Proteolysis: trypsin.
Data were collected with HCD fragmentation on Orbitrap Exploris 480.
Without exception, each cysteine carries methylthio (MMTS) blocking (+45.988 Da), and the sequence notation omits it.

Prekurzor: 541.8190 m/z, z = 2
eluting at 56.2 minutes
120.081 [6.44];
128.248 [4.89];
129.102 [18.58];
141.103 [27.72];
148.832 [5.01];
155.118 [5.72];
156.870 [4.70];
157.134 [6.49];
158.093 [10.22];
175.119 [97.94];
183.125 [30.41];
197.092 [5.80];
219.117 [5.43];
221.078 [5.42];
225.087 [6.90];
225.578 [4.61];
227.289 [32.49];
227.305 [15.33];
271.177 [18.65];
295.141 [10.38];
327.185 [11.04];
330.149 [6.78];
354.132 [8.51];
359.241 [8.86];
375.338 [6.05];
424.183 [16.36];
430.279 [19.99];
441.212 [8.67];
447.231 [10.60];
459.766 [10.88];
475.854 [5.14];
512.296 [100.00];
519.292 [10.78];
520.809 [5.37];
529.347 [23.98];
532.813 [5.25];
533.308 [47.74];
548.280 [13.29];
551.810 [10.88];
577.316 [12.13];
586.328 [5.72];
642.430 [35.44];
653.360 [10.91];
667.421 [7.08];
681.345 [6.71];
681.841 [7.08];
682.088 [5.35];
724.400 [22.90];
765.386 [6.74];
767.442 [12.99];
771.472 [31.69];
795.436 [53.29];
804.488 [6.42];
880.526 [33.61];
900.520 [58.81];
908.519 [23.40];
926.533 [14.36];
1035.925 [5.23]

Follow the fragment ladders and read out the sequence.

For the precursor at m/z 541.8190 in charge state 2+, the neutral mass is 1081.623 Da.

We read the y series from the C-terminus, starting from water plus a proton (19.018):
y1 175.119: +156.101 = R
y3 359.241: +184.122 = a mass that would fit A + L/I
y4 430.279: +71.038 = A
y5 529.347: +99.068 = V
y6 642.430: +113.083 = L/I
y7 771.472: +129.042 = E
y8 900.520: +129.048 = E
Final y -> MH+: 182.11 = R with the terminal +26.02

The b series is read from the N-terminus and starts from a proton (1.007):
b1 183.125: +182.118 = R with the terminal +26.02
b3 441.212: +258.087 = a gap consistent with E + E
b5 653.360: +212.148 = a mass that would fit L/I + V
b6 724.400: +71.040 = A
b7 795.436: +71.036 = A
b8 908.519: +113.083 = L/I
From the final b ion to the whole peptide (MH+ minus water): 156.10 = R

Record: peptide (+26.02)-REELVAAIR, matched; mass 1081.624 Da, calculated. Caveat: nothing in these steps tells L from I.

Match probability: 90%
Explained peaks: 175.119 y1, 900.520 y8, 795.436 b7, 533.308 precursor-NH3 2+, 642.430 y6, 880.526 a8, 771.472 y7, 183.125 b1, 529.347 y5, 908.519 b8, 724.400 b6, 430.279 y4, 271.177 y2-NH3, 424.183 b3-NH3, 767.442 a7, 327.185 b5 2+, 653.360 b5, 295.141 b2-NH3, 158.093 y1-NH3, 359.241 y3, 441.212 b3, 532.813 precursor-H2O 2+